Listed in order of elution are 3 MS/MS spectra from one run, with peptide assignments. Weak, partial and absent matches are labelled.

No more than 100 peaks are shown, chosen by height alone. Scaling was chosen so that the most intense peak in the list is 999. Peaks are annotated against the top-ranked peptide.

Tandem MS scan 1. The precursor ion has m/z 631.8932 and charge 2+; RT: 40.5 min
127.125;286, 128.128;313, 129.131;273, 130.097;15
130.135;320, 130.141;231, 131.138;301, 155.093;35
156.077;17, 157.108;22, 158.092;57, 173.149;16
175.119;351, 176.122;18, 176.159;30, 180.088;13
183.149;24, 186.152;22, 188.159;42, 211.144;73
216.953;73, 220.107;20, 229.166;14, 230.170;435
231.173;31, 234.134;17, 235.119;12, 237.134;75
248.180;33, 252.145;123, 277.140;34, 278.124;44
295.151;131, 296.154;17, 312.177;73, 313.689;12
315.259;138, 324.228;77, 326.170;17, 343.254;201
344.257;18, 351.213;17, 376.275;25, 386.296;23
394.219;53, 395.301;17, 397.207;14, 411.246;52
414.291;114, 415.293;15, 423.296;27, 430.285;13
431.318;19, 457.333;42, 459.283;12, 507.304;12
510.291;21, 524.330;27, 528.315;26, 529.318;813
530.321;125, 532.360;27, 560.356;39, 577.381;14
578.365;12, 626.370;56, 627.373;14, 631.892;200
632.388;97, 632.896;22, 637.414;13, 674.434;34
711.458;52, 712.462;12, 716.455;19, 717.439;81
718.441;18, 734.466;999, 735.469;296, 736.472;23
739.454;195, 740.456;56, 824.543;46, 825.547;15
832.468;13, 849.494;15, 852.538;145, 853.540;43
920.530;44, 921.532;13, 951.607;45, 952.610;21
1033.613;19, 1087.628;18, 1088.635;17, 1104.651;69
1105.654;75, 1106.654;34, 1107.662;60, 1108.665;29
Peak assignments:
| m/z | ion |
|---|---|
| 127.125 | reporter |
| 128.128 | reporter |
| 129.131 | reporter |
| 130.135 | reporter |
| 130.141 | reporter |
| 131.138 | reporter |
| 157.108 | y1-18 |
| 158.092 | y1-17 |
| 175.119 | y1 |
| 176.122 | y1 isotope |
| 183.149 | int(PL-28) |
| 211.144 | int(PL) |
| 230.170 | tag ion |
| 231.173 | tag ion isotope |
| 237.134 | int(VH) |
| 295.151 | y2-17 |
| 296.154 | y2-17 isotope |
| 312.177 | y2 |
| 315.259 | a1 |
| 324.228 | int(PLI) |
| 326.170 | int(DPL) |
| 343.254 | b1 |
| 344.257 | b1 isotope |
| 386.296 | a2 |
| 394.219 | y3-17 |
| 397.207 | int(ADPL) |
| 411.246 | y3 |
| 414.291 | b2 |
| 415.293 | b2 isotope |
| 423.296 | int(PLIV) |
| 507.304 | y4-17 |
| 524.330 | y4 |
| 529.318 | b3 |
| 530.321 | b3 isotope |
| 560.356 | int(PLIVH) |
| 626.370 | b4 |
| 627.373 | b4 isotope |
| 631.892 | p^2 |
| 632.388 | p^2 isotope |
| 632.896 | p^2 2nd isotope |
| 637.414 | y5 |
| 711.458 | a5 |
| 712.462 | a5 isotope |
| 717.439 | y6-17 |
| 718.441 | y6-17 isotope |
| 734.466 | y6 |
| 735.469 | y6 isotope |
| 736.472 | y6 2nd isotope |
| 739.454 | b5 |
| 740.456 | b5 isotope |
| 824.543 | a6 |
| 825.547 | a6 isotope |
| 832.468 | y7-17 |
| 849.494 | y7 |
| 852.538 | b6 |
| 853.540 | b6 isotope |
| 920.530 | y8 |
| 921.532 | y8 isotope |
| 951.607 | b7 |
| 952.610 | b7 isotope |
Assignment: (+229.16)-LADPLIVHR
Est. probability: 99%
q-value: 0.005 | Neutral mass: 1261.772 Da | Order not shown by the fragments: none

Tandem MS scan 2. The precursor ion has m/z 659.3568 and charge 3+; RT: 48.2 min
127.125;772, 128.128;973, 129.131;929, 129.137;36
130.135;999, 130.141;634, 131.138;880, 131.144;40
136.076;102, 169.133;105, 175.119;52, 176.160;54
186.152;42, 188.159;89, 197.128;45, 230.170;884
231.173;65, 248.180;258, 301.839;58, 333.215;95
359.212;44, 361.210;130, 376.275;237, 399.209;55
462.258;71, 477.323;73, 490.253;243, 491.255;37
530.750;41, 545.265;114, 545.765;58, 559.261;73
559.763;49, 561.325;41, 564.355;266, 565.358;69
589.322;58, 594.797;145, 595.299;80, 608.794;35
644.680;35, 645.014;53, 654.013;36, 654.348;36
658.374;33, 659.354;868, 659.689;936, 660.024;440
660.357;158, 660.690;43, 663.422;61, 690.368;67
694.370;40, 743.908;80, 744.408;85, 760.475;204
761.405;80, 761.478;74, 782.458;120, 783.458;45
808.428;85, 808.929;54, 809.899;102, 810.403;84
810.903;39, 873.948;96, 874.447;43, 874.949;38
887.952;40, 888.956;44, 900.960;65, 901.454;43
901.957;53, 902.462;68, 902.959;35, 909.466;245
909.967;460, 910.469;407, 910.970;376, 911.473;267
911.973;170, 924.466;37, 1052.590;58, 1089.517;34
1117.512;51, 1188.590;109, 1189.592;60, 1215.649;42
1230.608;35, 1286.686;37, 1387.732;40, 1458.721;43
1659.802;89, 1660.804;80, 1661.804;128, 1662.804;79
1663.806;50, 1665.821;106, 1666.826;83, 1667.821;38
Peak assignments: none
Assignment: unassigned
Neutral mass: 1975.049 Da

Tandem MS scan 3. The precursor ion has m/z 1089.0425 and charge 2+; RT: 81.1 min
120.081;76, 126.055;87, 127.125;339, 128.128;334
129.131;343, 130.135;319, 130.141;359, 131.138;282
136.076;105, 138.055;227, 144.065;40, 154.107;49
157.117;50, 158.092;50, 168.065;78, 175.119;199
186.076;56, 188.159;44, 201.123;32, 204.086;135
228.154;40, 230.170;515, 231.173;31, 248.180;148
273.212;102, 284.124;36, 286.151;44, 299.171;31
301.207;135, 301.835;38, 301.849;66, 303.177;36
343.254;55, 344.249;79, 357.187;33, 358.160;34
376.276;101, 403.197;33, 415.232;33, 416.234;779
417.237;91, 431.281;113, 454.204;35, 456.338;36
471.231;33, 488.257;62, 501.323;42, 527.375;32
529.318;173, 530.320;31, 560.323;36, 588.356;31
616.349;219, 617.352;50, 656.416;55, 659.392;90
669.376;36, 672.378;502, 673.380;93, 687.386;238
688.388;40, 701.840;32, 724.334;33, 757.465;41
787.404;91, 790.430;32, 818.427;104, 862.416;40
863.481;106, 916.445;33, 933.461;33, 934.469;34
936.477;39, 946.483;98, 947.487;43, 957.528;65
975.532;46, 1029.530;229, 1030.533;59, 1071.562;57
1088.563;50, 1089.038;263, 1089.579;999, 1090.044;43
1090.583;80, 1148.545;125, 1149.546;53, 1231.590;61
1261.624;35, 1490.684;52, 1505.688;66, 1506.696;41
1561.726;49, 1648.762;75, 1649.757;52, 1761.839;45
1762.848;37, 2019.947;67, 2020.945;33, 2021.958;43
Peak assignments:
| m/z | ion |
|---|---|
| 127.125 | reporter |
| 128.128 | reporter |
| 129.131 | reporter |
| 130.135 | reporter |
| 130.141 | reporter |
| 131.138 | reporter |
| 158.092 | y1-17 |
| 175.119 | y1 |
| 201.123 | int(IS) |
| 230.170 | tag ion |
| 231.173 | tag ion isotope |
| 273.212 | a1 |
| 286.151 | y2-17 |
| 299.171 | int(AIN) |
| 301.207 | b1 |
| 303.177 | y2 |
| 357.187 | y3-17 |
| 358.160 | int(DLE) |
| 416.234 | b2 |
| 417.237 | b2 isotope |
| 471.231 | y4-17 |
| 488.257 | y4 |
| 501.323 | a3 |
| 529.318 | b3 |
| 530.320 | b3 isotope |
| 588.356 | a4 |
| 616.349 | b4 |
| 617.352 | b4 isotope |
| 659.392 | a5 |
| 669.376 | b5-18 |
| 672.378 | y6 |
| 673.380 | y6 isotope |
| 687.386 | b5 |
| 688.388 | b5 isotope |
| 787.404 | y7 |
| 790.430 | a6 |
| 818.427 | b6 |
| 916.445 | y8 |
| 946.483 | b7 |
| 947.487 | b7 isotope |
| 1029.530 | y9 |
| 1030.533 | y9 isotope |
| 1089.038 | p^2 |
| 1148.545 | b9 |
| 1149.546 | b9 isotope |
| 1231.590 | y11 |
| 1261.624 | b10 |
| 1490.684 | y13 |
| 1505.688 | b12 |
| 1506.696 | b12 isotope |
| 1561.726 | y14 |
| 1648.762 | y15 |
| 1649.757 | y15 isotope |
| 1761.839 | y16 |
| 1762.848 | y16 isotope |
Assignment: (+229.16)-ADISAMQSDLEDAINAQR
Est. probability: 99%
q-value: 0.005 | Neutral mass: 2176.070 Da | Order not shown by the fragments: S8-D9, A13-I14, N15-A16

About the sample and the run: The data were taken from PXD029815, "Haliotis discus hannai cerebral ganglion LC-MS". Organism(s): Haliotis discus hannai. Conditions of this sample: run type: fraction series; material: cerebral ganglion; time of day: 00:00 (group D) and 12:00 (group L) mixed in TMT set. Digested with trypsin. MS instrument: LTQ FT | fragmentation: HCD.